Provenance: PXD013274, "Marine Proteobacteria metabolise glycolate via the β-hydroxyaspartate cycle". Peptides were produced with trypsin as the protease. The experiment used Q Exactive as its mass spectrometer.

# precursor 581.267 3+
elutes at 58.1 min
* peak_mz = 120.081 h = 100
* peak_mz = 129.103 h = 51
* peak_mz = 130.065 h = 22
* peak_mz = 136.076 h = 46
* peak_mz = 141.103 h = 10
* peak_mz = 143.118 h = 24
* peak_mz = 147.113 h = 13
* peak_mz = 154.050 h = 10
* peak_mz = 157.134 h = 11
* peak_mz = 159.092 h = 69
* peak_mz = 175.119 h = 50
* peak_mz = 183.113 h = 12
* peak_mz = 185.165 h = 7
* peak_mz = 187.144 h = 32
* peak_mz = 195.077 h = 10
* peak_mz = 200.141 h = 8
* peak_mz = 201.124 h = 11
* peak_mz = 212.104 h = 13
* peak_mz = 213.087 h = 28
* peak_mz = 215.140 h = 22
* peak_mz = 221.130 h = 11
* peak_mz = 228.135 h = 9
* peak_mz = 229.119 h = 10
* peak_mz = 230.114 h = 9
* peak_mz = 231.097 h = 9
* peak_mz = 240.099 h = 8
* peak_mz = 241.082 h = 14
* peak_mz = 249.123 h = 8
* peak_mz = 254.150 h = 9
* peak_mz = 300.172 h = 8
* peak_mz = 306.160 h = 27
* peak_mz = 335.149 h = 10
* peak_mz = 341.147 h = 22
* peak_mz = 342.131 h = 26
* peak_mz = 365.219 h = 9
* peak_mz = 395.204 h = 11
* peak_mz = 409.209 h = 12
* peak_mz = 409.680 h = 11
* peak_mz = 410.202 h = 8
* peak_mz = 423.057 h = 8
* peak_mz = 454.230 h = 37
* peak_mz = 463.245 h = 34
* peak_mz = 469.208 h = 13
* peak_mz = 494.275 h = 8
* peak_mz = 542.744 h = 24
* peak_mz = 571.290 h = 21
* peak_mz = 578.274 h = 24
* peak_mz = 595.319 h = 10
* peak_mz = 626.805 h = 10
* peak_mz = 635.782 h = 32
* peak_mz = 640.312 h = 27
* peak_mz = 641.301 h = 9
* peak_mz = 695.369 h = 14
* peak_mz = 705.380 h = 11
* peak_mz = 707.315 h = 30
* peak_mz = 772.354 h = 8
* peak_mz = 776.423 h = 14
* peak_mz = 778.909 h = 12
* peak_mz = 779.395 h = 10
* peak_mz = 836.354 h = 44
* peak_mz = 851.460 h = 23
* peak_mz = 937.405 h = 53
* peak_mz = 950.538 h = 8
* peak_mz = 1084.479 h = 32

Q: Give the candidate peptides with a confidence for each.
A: QETLWFTEEDC(cam)RK [99%]

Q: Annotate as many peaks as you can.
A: 147.113 = y1 +K, 463.245 = y3 +C(cam)R, 578.274 = y4 +D, 707.315 = y5 +E, 836.354 = y6 +E, 937.405 = y7 +T, 469.208 = y7(2+), 1084.479 = y8 +F, 542.744 = y8(2+), 635.782 = y9(2+) +W, 129.103 = y1-H2O, 409.680 = y6-H2O(2+), 240.099 = b2-H2O, 241.082 = b2-NH3, 341.147 = b3-H2O, 342.131 = b3-NH3, 454.230 = b4-H2O, 640.312 = b5-H2O, 641.301 = b5-NH3, 230.114 = a2, 187.144 = internal TL-CO, 213.087 = internal ET-H2O, 215.140 = internal TL, 221.130 = internal FT-CO, 231.097 = internal ET, 249.123 = internal FT, 300.172 = internal LW, 120.081 = F immonium, 159.092 = W immonium

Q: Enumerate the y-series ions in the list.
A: y1, y3, y4, y5, y6, y7, y8 and y9.

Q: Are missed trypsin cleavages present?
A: 1, namely after R12.

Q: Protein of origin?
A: DUF1190 domain-containing protein (Pden_1246, A1B1F7), residues 50 to 62.